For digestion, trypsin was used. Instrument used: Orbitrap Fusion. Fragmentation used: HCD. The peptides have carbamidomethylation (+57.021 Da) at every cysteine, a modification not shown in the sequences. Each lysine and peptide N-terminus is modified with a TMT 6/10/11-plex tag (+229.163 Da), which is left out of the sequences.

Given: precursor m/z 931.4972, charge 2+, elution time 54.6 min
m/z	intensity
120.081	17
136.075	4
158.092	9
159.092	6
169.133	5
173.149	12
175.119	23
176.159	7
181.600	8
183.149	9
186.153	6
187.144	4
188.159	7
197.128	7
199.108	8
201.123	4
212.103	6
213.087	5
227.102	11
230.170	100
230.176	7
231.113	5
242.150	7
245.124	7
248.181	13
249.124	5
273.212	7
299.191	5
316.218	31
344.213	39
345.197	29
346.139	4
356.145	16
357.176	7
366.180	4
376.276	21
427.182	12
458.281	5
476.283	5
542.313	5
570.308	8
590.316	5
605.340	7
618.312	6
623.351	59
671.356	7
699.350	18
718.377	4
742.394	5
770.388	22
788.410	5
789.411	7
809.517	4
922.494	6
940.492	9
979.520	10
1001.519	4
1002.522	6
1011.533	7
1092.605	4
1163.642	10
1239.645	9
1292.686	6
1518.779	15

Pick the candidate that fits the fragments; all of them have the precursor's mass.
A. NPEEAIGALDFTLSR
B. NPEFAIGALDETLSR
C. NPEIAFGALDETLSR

Answer: A
Match counts for b and y ions: 16 for A, 7 for B and 6 for C.

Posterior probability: 99%
Identified fragments: y1 at 175.119 | y4 at 476.283 | y5 at 623.351 | y8 at 922.494 | y9 at 979.520 | y10 at 1092.605 | y11 at 1163.642 | y12 at 1292.686 | y14 at 1518.779 | b1 at 344.213 | b3 at 570.308 | b4 at 699.350 | b5 at 770.388 | b7 at 940.492 | b8 at 1011.533 | b10 at 1239.645 | y1-NH3 at 158.092 | y2-NH3 at 245.124 | y5-H2O at 605.340 | a1 at 316.218 | a3 at 542.313 | a4 at 671.356 | a5 at 742.394 | internal-PE-CO at 199.108 | internal-LS at 201.123 | internal-PE at 227.102 | internal-FT-H2O at 231.113 | internal-AIG at 242.150 | internal-FT at 249.124 | internal-PEE at 356.145 | internal-GALD at 357.176 | internal-PEEA at 427.182 | F immonium at 120.081 | tag ion at 230.170